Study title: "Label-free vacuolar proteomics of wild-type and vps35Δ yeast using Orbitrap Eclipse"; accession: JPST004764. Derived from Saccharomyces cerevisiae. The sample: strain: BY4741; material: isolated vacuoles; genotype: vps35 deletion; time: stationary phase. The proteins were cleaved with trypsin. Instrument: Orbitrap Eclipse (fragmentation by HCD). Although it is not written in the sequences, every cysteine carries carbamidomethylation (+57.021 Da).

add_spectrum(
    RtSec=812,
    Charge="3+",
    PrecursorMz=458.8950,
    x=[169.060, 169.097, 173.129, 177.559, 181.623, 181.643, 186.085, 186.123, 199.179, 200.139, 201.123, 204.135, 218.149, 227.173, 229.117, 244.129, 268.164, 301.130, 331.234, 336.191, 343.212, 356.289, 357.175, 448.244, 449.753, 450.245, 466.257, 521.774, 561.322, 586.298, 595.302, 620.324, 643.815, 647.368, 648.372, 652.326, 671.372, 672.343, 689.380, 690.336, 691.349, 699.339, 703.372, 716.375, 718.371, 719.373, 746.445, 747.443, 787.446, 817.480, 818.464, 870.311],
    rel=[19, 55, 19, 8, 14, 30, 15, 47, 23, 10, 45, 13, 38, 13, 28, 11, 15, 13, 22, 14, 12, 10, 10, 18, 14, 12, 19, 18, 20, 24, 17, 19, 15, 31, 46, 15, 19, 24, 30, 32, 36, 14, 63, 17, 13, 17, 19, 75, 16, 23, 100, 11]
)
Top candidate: ANEELKDEDIAK 99%
Elemental formula: C57H95N15O24
Monoisotopic mass: 1373.6674 Da
Cleavages seen: 6 of 11
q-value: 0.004
From protein: Protein FMP27, mitochondrial (FMP27, Q06179)
Protein positions: 244-255
Measured neutral mass: 1373.663 Da
Residues the ladder does not order: L5-K6, D7-D9, A11-K12
Explained peaks:
b2-NH3	169.060
b2	186.085
y2-H2O	200.139
y2-NH3	201.123
y2	218.149
y3	331.234
y8++	466.257
y9-H2O++	521.774
y10-H2O++	586.298
y10++	595.302
y11-NH3++	643.815
y11++	652.326
y6	690.336